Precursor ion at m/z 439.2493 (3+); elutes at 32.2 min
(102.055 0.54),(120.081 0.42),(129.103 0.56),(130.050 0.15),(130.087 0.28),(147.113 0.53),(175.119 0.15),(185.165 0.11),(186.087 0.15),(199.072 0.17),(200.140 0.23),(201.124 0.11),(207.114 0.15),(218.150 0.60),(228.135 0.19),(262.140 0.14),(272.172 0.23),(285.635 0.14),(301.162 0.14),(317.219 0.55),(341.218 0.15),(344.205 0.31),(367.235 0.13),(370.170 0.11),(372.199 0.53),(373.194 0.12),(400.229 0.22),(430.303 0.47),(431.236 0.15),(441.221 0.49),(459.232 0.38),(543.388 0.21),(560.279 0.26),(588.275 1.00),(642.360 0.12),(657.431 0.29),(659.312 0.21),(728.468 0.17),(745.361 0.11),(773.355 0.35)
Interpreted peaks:
- 102.055: immonium E
- 129.103: y1-18
- 130.087: y1-17
- 147.113: y1
- 186.087: AN internal
- 200.140: y2-18
- 201.124: y2-17
- 218.150: y2
- 228.135: NL internal
- 285.635: b6-18^2
- 301.162: b3
- 317.219: y3
- 341.218: NLI internal
- 344.205: a4
- 372.199: b4
- 430.303: y4
- 431.236: a5
- 441.221: b5-18
- 459.232: b5
- 543.388: y5
- 560.279: a6
- 588.275: b6
- 657.431: y6
- 659.312: b7
- 728.468: y7
- 745.361: a8
- 773.355: b8
Possible peptides:
* RSGASEANLIVAK - 99%
Molecular formula: C55H98N18O19; Error: +0.4 ppm; Bond coverage: 10 of 12; Source protein: Proliferation marker protein Ki-67 (MKI67, P46013); Location: 647-659; Neutral mass: 1314.726 Da; Order not shown by the fragments: R1-G3

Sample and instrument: The origin of the sample is Homo sapiens. Experimental condition: method: label-free. The digesting enzyme was trypsin. For these spectra the fragmentation method was HCD.